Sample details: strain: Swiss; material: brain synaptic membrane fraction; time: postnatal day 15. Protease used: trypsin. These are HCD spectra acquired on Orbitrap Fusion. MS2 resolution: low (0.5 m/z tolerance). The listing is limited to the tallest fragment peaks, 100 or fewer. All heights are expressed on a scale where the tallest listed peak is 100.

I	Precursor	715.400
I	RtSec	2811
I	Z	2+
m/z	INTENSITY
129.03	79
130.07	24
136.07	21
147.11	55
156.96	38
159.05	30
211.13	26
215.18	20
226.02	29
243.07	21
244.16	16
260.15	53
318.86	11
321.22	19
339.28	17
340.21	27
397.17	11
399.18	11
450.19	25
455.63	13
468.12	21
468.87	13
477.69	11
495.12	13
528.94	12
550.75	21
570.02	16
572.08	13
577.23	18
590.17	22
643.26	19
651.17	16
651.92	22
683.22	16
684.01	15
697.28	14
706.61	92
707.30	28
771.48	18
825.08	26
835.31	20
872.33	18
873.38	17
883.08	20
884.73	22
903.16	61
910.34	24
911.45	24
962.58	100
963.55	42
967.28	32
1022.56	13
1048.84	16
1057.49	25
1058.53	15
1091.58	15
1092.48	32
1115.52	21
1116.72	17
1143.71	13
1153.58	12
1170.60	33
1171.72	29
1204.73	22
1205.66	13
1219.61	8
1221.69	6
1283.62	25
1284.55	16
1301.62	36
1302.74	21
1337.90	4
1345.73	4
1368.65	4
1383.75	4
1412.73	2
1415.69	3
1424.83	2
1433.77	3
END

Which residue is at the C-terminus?
K, that is, lysine.

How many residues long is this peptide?
12 residues.

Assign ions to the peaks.
147.11,y1
260.15,y2
962.58,y8
1091.58,y9
1204.73,y10
1301.62,y11
226.02,b2
339.28,b3
468.12,b4
910.34,b8
1057.49,b9
1170.60,b10
1283.62,b11
129.03,y1-18
321.22,b3-18
450.19,b4-18
1153.58,b10-17
706.61,p-18^2
963.55,y8+i
1058.53,b9+i
1171.72,b10+i
1205.66,y10+i
1284.55,b11+i
1302.74,y11+i

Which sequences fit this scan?
KPLEPESEFIIK [99%]